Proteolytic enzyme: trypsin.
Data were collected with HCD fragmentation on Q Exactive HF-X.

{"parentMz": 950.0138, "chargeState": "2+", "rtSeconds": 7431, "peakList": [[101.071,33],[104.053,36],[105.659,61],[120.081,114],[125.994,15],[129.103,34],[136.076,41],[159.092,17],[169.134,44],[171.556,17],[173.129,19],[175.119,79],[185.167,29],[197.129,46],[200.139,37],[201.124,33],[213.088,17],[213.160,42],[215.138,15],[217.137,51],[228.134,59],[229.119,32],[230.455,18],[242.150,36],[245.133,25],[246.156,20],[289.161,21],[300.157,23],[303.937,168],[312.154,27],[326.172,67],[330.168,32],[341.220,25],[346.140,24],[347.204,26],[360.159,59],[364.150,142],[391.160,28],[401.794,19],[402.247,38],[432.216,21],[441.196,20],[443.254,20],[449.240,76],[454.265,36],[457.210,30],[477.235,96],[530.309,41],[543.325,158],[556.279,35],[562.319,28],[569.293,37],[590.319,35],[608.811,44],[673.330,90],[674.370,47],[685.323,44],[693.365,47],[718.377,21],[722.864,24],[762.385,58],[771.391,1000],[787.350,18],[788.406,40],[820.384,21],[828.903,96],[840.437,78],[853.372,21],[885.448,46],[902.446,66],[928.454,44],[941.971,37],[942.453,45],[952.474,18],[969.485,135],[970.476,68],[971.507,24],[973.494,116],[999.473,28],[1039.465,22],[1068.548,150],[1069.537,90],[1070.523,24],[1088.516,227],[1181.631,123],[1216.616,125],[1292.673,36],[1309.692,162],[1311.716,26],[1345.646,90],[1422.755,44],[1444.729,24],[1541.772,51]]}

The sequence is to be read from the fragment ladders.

At charge 2+, a precursor m/z of 950.0138 gives a neutral mass of 1898.013 Da.

For the y series, read from the C-terminus and start from water plus a proton (19.018):
y1 175.119: +156.101 = R
y2 289.161: +114.042 = N
y3 402.247: +113.086 = L/I
y4 530.309: +128.062 = Q
y5 693.365: +163.056 = Y
y6 840.437: +147.072 = F
y7 969.485: +129.048 = E
y8 1068.548: +99.063 = V
y9 1181.631: +113.083 = L/I
y10 1309.692: +128.061 = Q
Going from the last y ion to the whole peptide (MH+): 589.33 = an unresolved gap

The b ladder begins at 1.007 (a proton) and is read from the N-terminus:
b? 364.150: +363.143 = an unresolved gap
b? 477.235: +113.085 = L/I
b? 590.319: +113.084 = L/I
b? 718.377: +128.058 = Q

So far the sequence reads [gap 363.143]LLQLVEFYQLNR, with masses in place of the unread parts. Any L could be I.

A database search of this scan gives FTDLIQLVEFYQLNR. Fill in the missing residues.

FTD accounts for the 363.143 gap (calc. 363.143).
Total: 1897.994 Da calculated, 1898.013 Da from the precursor.

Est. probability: 90%
Matched peaks:
y10	1309.692
y8	1068.548
b3	364.150
y7	969.485
y9	1181.631
imm. F	120.081
b4	477.235
y1	175.119
y6	840.437
a4	449.240
y5	693.365
imm. Y	136.076
y4	530.309
y3	402.247
y10-NH3	1292.673
b5	590.319
imm. Q	101.071
int TDL	330.168
int TDL-H2O	312.154
int QLV	341.220
b3-H2O	346.140
b6	718.377
y2	289.161
int TDLI	443.254